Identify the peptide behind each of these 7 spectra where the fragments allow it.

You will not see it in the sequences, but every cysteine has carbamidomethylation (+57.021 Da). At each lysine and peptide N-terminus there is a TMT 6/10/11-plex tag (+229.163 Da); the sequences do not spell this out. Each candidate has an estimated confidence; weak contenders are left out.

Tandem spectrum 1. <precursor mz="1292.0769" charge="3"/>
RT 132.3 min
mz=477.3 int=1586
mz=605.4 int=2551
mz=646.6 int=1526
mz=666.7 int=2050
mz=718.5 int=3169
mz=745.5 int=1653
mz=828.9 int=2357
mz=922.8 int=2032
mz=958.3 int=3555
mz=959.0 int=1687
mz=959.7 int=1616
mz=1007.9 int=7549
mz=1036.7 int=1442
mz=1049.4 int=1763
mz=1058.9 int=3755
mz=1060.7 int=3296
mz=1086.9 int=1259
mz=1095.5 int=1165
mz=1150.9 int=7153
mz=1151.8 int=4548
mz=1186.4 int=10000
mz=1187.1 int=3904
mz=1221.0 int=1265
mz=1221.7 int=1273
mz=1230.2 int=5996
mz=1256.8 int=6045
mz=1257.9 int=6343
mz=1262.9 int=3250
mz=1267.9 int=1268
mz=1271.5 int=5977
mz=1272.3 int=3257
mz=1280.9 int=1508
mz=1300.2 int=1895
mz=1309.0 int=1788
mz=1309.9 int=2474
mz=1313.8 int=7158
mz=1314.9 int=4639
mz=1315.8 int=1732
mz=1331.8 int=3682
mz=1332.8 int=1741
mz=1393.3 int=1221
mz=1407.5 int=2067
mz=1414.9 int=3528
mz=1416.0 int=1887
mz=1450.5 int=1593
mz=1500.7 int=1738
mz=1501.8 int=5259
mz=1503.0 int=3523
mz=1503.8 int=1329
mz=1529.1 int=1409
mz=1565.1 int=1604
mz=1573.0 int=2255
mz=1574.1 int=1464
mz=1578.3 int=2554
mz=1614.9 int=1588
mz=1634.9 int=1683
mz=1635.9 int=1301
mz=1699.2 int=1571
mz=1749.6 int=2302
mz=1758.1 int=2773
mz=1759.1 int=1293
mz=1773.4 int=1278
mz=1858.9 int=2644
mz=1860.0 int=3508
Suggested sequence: VMSVVQTKPVQ[Deamidated]TSAVTGQASTGPVTQIIQTK picked at isotope +1 (50%); VMSVVQ[Deamidated]TKPVQTSAVTGQASTGPVTQIIQTK picked at isotope +1 (25%); VMSVVQTKPVQTSAVTGQ[Deamidated]ASTGPVTQIIQTK picked at isotope +1 (15%)
Protein: Host cell factor 1 (HCFC1, P51610) | Measured neutral mass: 3873.209 Da (M+1 peak)
Peak assignments for the first candidate: {"y2": 477.3, "y3": 605.4, "b8^2": 666.7, "y4": 718.5, "b5": 745.5, "y6": 959.7, "b15^2": 1007.9, "b16^2 or y19^2": 1058.9, "y7": 1060.7, "b18^2": 1150.9, "b19^2": 1186.4, "b20^2": 1230.2, "y9": 1256.8, "b21^2": 1280.9, "b22-18^2": 1300.2, "y10": 1313.8, "y10 13C": 1314.9, "b8": 1331.8, "b8 13C": 1332.8, "b24^2": 1407.5, "y11": 1414.9, "y11 13C": 1416.0, "y24^2": 1450.5, "y25^2": 1500.7, "y12": 1501.8, "y12 13C": 1503.0, "y26^2": 1565.1, "y13": 1573.0, "y13 13C": 1574.1, "b27^2": 1578.3, "y27^2": 1614.9, "b28^2": 1634.9, "b29^2": 1699.2, "b30^2": 1749.6, "b12 or y15": 1758.1, "y30^2": 1773.4}

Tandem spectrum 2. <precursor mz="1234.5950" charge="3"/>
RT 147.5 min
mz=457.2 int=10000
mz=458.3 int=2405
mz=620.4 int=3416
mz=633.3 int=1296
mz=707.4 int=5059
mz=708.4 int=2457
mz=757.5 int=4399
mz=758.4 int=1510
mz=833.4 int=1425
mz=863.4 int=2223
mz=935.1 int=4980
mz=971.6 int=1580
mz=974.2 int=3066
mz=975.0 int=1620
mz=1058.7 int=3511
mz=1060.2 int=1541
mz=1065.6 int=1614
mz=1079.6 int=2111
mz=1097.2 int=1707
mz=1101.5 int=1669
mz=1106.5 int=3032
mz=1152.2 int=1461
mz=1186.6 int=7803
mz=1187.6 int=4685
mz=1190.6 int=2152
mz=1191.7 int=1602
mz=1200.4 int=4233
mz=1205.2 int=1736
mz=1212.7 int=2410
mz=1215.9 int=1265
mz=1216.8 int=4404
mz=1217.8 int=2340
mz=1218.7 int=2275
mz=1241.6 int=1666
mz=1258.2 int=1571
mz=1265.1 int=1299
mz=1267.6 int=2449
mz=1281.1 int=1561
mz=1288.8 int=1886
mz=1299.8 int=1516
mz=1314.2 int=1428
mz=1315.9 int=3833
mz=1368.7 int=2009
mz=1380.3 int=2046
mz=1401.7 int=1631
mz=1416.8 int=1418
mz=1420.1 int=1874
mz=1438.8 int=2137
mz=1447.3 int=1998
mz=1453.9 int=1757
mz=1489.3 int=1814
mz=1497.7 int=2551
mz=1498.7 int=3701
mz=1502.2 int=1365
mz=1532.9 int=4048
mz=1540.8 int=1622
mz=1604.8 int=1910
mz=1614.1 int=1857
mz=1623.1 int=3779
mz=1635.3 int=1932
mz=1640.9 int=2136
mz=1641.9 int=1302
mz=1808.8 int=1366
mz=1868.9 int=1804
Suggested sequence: VELSVWDQPEDLN[Deamidated]LFFTATCQDGVSYPGQR (50%); VELSVWDQ[Deamidated]PEDLNLFFTATCQDGVSYPGQR (30%); VELSVWDQPEDLNLFFTATCQDGVSYPGQR picked at isotope +1 (10%)
Protein: Integrin beta-5 (ITGB5, P18084) | Measured neutral mass: 3700.763 Da
Peak assignments for the first candidate: {"y4": 457.2, "y5": 620.4, "y6": 707.4, "y6 13C": 708.4, "b5": 757.5, "b5 13C": 758.4, "y8": 863.4, "b14^2": 935.1, "y17^2": 974.2, "b7": 1058.7, "y10": 1106.5, "b8": 1186.6, "b8 13C": 1187.6, "y24^2": 1380.3, "b22^2": 1420.1, "b24-18^2": 1489.3, "b25-18^2": 1532.9, "y28^2 or b26^2": 1623.1, "b12": 1640.9, "b12 13C": 1641.9, "b14": 1868.9}

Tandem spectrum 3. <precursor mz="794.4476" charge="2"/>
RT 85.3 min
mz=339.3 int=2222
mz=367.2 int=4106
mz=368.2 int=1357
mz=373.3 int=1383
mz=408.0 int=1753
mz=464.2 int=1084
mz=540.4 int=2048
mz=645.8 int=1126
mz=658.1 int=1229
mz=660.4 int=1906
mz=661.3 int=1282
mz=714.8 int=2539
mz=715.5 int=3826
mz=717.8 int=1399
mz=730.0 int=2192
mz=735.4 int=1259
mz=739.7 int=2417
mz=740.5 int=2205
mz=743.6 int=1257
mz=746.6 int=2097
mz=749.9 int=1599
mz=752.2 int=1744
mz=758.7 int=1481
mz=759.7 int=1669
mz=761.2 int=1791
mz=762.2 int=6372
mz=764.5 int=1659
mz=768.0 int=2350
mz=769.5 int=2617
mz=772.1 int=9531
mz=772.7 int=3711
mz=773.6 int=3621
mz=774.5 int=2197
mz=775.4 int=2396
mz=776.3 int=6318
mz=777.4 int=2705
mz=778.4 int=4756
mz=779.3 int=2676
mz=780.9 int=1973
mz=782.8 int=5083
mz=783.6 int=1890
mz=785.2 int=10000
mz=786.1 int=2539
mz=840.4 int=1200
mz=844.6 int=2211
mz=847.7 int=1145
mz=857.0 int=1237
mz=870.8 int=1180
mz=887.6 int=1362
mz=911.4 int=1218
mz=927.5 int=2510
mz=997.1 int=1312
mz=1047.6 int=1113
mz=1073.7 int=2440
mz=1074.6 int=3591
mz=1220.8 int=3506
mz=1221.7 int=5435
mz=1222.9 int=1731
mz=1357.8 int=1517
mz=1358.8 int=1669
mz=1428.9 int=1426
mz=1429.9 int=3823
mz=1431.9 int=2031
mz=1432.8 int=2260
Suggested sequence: HFTQALSTVTPR picked at isotope +1 (99%)
PTMs: only the fixed ones | Intensity explained: 26% | Cleavages seen: 6 of 11 | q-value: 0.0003 | Protein: ATPase family gene 2 protein homolog A (AFG2A, Q8NB90) | Measured neutral mass: 1586.881 Da (M+1 peak)
Peak assignments: {"a1": 339.3, "b1": 367.2, "b1 13C": 368.2, "y3": 373.3, "y6": 660.4, "a4": 715.5, "b4": 743.6, "y7": 773.6, "y7 13C": 774.5, "parent-18^2": 785.2, "y8": 844.6, "b6": 927.5, "y10": 1073.7, "y11": 1220.8}

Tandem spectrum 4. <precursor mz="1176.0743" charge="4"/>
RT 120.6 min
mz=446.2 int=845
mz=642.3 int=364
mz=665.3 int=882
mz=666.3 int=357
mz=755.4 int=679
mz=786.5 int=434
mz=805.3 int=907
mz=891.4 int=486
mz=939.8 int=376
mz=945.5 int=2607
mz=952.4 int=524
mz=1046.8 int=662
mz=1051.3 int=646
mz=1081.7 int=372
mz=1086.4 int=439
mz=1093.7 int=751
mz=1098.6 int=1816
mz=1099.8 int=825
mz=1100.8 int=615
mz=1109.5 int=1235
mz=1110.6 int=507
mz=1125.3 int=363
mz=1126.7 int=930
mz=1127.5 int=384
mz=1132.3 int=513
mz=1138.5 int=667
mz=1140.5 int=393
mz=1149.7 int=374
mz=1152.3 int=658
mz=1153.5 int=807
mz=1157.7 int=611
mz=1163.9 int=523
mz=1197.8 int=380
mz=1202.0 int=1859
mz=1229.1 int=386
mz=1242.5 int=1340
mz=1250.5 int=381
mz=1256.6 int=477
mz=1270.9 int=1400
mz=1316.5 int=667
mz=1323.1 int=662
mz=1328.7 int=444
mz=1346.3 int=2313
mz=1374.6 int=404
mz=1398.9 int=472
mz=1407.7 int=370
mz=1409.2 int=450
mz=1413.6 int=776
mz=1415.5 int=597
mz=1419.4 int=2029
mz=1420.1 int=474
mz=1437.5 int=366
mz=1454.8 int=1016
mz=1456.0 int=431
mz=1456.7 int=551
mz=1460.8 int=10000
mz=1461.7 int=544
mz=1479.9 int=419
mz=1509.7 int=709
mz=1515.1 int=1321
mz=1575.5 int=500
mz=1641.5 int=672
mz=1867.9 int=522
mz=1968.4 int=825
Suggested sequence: SEPVINNDNPLESNDEKEGQEATCSRPQIVPEPMDFR picked at isotope +1 (98%)
PTMs: only the fixed ones | Intensity explained: 56% | Cleavages seen: 13 of 36 | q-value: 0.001 | Protein: Nuclear autoantigen Sp-100 (SP100, P23497) | Measured neutral mass: 4700.268 Da (M+1 peak)
Peak assignments: {"b2": 446.2, "b4": 642.3, "y5": 665.3, "y5 13C": 666.3, "b5": 755.4, "y13^2": 786.5, "y7": 891.4, "y22^3": 945.5, "y9-17": 1086.4, "y26^3": 1093.7, "b8": 1098.6, "y19^2": 1109.5, "y29^3": 1202.0, "b18^2": 1242.5, "b19^2 or b30^3": 1270.9, "y11": 1328.7, "b32^3": 1346.3, "y35^3": 1419.4, "b35^3": 1460.8, "y25^2": 1575.5, "b15": 1867.9}

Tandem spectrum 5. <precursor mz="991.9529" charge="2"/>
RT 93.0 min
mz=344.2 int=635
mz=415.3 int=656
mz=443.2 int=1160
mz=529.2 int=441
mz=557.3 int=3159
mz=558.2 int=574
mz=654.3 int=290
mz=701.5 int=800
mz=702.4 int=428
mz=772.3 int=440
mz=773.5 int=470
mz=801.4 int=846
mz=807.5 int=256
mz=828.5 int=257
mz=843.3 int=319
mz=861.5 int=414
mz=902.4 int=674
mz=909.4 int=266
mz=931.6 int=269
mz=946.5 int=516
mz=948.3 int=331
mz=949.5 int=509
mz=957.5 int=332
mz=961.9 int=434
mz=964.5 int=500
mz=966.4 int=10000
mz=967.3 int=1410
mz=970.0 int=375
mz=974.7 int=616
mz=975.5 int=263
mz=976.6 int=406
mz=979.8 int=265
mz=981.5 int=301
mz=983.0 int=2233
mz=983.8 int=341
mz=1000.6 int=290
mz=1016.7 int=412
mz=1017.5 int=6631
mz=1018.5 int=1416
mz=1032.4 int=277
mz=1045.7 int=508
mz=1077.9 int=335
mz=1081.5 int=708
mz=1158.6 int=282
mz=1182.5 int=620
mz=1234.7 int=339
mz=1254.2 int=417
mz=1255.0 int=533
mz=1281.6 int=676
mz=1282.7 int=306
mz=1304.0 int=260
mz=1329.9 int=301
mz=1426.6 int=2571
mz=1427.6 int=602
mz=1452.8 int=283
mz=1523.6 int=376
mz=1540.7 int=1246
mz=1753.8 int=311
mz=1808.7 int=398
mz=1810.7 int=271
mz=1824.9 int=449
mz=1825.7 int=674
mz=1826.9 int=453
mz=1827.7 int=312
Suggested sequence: GGVNPFTN[Deamidated]GCCNNVSR (99%)
PTMs: deamidation on N8 | Mass error: -1.3 ppm | Intensity explained: 71% | Cleavages seen: 9 of 15 | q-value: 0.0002 | Protein: Palmitoyltransferase ZDHHC5 (ZDHHC5, Q9C0B5) | Measured neutral mass: 1981.891 Da
Peak assignments: {"a3": 415.3, "b3": 443.2, "a4": 529.2, "b4": 557.3, "b4 13C": 558.2, "b5": 654.3, "a6": 773.5, "b6": 801.4, "b7": 902.4, "y7": 909.4, "y8-18": 948.3, "y8": 966.4, "y8 13C": 967.3, "parent-18^2": 983.0, "b8-17": 1000.6, "b8": 1017.5, "b8 13C": 1018.5, "y9": 1081.5, "y10": 1182.5, "b10": 1234.7, "y12": 1426.6, "y12 13C": 1427.6, "y13-17": 1523.6, "y13": 1540.7, "b15": 1808.7}

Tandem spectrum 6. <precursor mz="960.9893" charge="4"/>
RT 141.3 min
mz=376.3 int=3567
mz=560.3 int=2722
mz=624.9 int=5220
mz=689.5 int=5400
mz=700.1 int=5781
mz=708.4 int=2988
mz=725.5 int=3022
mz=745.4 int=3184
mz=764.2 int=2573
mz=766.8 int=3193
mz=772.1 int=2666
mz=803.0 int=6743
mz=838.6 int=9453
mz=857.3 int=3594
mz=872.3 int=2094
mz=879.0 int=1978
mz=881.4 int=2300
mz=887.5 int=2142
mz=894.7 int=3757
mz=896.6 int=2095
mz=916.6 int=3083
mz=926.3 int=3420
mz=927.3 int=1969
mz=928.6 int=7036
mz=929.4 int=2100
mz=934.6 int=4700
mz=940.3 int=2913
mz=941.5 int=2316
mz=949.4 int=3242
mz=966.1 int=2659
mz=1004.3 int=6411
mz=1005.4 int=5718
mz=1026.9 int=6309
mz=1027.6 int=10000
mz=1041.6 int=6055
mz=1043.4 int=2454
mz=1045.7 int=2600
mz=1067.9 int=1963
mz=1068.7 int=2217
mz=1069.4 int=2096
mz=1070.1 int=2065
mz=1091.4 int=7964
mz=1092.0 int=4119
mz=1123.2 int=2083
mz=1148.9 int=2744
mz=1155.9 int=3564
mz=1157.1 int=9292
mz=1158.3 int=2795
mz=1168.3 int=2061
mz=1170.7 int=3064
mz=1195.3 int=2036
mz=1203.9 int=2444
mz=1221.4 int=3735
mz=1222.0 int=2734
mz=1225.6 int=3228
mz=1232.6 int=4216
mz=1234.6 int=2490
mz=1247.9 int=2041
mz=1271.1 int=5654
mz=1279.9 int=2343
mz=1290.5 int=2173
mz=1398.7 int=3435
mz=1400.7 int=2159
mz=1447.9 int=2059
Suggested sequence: SLLQDAAIEEVEMEDFDANIEEQKEEK picked at isotope +1 (95%)
PTMs: only the fixed ones | Intensity explained: 42% | Cleavages seen: 14 of 26 | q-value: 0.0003 | Protein: YLP motif-containing protein 1 (YLPM1, P49750) | Measured neutral mass: 3839.928 Da (M+1 peak)
Peak assignments: {"y1": 376.3, "y5^2": 560.3, "y6^2": 624.9, "y7^2": 689.5, "y15^3": 772.1, "y9^2": 803.0, "y10^2": 838.6, "b14^2": 894.7, "b7": 928.6, "y13^2": 1026.9, "b8": 1041.6, "y14^2": 1091.4, "y15^2": 1157.1, "b9": 1170.7, "y16^2": 1221.4, "b20^2": 1232.6, "y17^2": 1271.1, "b11": 1398.7, "y20-18^2": 1447.9}

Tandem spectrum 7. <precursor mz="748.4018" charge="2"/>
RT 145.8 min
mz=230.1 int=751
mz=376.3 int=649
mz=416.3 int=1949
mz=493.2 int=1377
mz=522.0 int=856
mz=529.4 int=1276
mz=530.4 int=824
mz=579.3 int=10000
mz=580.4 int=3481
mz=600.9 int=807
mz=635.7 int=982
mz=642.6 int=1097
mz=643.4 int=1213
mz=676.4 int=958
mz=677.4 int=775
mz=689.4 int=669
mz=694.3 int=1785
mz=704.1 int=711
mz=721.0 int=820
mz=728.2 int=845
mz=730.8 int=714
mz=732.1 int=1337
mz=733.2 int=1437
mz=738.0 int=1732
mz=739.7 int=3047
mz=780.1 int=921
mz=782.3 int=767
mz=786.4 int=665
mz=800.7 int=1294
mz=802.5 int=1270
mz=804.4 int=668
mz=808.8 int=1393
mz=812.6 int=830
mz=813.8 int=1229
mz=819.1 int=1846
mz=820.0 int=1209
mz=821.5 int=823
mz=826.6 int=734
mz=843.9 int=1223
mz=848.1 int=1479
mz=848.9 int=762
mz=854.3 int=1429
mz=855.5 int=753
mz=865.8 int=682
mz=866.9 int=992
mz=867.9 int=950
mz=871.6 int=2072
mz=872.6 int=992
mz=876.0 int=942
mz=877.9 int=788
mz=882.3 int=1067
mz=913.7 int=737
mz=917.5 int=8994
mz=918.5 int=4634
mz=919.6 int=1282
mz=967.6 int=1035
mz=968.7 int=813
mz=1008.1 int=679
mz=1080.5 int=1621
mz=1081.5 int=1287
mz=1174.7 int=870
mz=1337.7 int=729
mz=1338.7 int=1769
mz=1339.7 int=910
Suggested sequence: WLLCN[Deamidated]GSLFR (99%)
PTMs: deamidation on N5 | Mass error: +2.3 ppm | Intensity explained: 49% | Cleavages seen: 6 of 9 | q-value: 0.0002 | Protein: Transmembrane protein 161A (TMEM161A, Q9NX61) | Measured neutral mass: 1494.789 Da
Peak assignments: {"b1": 416.3, "b2": 529.4, "y5": 579.3, "y5 13C": 580.4, "b3": 642.6, "y6-18": 676.4, "y6": 694.3, "parent-18^2": 739.7, "b4": 802.5, "y7": 854.3, "b5": 917.5, "b5 13C": 918.5, "y8": 967.6, "y8 13C": 968.7, "y9": 1080.5, "y9 13C": 1081.5, "b8": 1174.7}

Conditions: Taxonomy: Homo sapiens. Digestion enzyme: trypsin. Precursors were fragmented using CID; instrument: Orbitrap Fusion. Expect fragment mass errors of up to 0.5 m/z.